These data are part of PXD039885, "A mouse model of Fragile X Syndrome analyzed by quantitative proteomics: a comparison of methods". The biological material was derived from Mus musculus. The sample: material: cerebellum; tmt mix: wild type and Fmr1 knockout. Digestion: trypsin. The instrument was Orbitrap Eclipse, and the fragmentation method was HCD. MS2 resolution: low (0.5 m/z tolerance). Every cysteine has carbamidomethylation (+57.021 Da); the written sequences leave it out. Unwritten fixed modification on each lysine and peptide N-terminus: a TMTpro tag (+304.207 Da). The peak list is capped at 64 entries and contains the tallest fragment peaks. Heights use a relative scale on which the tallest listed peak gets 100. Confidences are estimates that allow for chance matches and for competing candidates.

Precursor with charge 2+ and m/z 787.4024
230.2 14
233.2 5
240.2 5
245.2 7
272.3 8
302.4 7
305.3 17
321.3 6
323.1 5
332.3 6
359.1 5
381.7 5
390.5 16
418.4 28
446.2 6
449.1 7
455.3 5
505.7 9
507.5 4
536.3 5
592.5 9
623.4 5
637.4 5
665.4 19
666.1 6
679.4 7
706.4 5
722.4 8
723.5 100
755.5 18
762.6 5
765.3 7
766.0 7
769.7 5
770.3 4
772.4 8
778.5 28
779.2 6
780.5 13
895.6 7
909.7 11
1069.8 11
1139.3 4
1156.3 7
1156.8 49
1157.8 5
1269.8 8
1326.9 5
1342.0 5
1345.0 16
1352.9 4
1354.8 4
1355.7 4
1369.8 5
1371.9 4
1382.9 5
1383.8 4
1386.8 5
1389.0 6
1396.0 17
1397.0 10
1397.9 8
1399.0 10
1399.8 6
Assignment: LSSSTEQSTSSR
Posterior probability: 99%
Mods: only the fixed ones
Theoretical neutral mass: 1572.7916 Da
Intensity explained: 36%
Backbone bonds with an ion: 6 of 11
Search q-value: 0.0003
Protein match: Segment polarity protein dishevelled homolog DVL-1 (Dvl1, P51141)
Protein positions: 203-214
Organism: Mus musculus
Precursor neutral mass: 1572.790 Da
Stretches of unproven order: Q7-R12
What each peak is:
665.4 y6
895.6 y8
1069.8 y10
1156.8 y11
418.4 b1
505.7 b2
592.5 b3
679.4 b4
780.5 b5
909.7 b6
332.3 y3-NH3
762.6 b5-H2O
1382.9 b11-NH3
390.5 a1
1371.9 a11
778.5 precursor-H2O²⁺
1157.8 y11+i
1383.8 b11-NH3+i